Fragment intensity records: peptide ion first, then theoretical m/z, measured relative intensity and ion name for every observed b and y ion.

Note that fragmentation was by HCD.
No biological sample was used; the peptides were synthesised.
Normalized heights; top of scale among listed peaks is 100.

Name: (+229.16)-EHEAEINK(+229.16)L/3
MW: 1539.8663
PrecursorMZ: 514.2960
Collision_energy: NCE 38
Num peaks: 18
132.102 2 y1+
248.639 28 b2++
313.161 100 b3++
348.679 85 b4++
359.213 19 b1+
413.201 70 b5++
469.743 4 b6++
489.360 32 y2+
496.272 60 b2+
526.764 2 b7++
603.403 69 y3+
625.314 23 b3+
696.351 16 b4+
716.487 21 y4+
825.394 26 b5+
845.529 9 y5+
916.567 4 y6+
938.478 1 b6+

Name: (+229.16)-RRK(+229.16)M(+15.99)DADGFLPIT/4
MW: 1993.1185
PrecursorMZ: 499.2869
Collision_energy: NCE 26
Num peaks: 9
120.066 14 y1+
330.202 3 y3+
449.924 3 b7+++
517.954 19 b9+++
555.648 100 b10+++
587.999 18 b11+++
625.694 12 b12+++
776.427 4 b9++
832.969 11 b10++

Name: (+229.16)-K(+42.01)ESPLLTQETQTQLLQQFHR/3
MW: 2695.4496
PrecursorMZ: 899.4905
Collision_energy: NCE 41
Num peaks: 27
175.119 34 y1+
308.679 9 b3++
312.178 17 y2+
357.205 8 b4++
400.276 41 b1+
413.747 6 b5++
459.246 11 y3+
470.289 3 b6++
520.813 7 b7++
529.318 43 b2+
587.305 12 y4+
616.350 77 b3+
649.364 3 b9++
713.403 9 b4+
715.363 17 y5+
826.487 100 b5+
828.448 23 y6+
939.571 35 b6+
941.532 19 y7+
1040.619 9 b7+
1069.590 11 y8+
1168.677 4 b8+
1170.638 14 y9+
1297.720 3 b9+
1298.696 8 y10+
1399.744 6 y11+
1528.787 4 y12+

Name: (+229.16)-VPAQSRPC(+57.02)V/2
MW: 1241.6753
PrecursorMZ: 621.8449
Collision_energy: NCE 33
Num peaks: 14
278.117 1 y2+
329.239 79 b1+
375.170 14 y3+
434.764 20 b6++
457.729 6 y8++
497.328 2 b3+
563.305 3 b8++
618.303 2 y5+
625.387 4 b4+
712.419 1 b5+
746.361 2 y6+
817.398 2 y7+
868.520 1 b6+
914.451 100 y8+